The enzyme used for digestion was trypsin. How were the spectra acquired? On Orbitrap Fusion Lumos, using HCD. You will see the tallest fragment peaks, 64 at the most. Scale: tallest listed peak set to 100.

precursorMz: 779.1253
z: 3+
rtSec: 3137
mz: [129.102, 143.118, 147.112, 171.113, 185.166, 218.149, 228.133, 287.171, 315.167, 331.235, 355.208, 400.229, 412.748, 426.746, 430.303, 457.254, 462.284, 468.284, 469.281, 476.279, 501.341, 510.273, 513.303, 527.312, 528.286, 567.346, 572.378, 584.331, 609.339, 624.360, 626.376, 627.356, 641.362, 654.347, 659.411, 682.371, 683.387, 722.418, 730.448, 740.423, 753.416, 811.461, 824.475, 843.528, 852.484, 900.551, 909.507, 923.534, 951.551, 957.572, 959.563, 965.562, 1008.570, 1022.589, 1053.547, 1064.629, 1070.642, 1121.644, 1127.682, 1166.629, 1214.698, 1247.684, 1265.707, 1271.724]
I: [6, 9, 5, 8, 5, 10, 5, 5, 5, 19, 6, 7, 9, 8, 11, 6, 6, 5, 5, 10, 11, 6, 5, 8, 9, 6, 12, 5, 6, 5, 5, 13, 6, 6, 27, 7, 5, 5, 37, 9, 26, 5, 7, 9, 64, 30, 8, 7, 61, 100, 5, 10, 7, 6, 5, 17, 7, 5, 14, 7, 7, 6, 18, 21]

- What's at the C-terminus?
  Lysine, K.

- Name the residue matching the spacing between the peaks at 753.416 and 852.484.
  The residue mass of valine (V) is 99.068, which matches the gap of 99.068.

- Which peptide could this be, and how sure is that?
  VPEKLDAVVIGSGIGGLASAAVLAK
Estimated probability: 99%

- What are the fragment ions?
  957.572	y11
852.484	b8
951.551	b9
730.448	y8
900.551	y10
659.411	y7
753.416	b7
1271.724	y15
331.235	y3
1265.707	b13
1064.629	b10
1127.682	y13
627.356	y15-18^2+
572.378	y6
430.303	y4
501.341	y5
218.149	y2
476.279	b9^2+
843.528	y9
143.118	internal AV-28
426.746	b8^2+
909.507	b20-17^2+
171.113	internal AV
527.312	y12-17^2+
1214.698	y14
682.371	b6
1070.642	y12
129.102	y1-18
567.346	b5
654.347	internal PEKLDA
1247.684	b13-18
228.133	internal GIG
147.112	y1
624.360	b13-18^2+
1121.644	b11
315.167	internal IGSG
468.284	internal PEKL

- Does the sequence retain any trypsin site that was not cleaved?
  It contains 1, located after K4.

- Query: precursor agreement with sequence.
  m/z (calc) = 779.1247; error = +0.8 ppm.

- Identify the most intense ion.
  The m/z 957.572 peak is y11, meaning the last 11 residues (GGLASAAVLAK), charge 1+.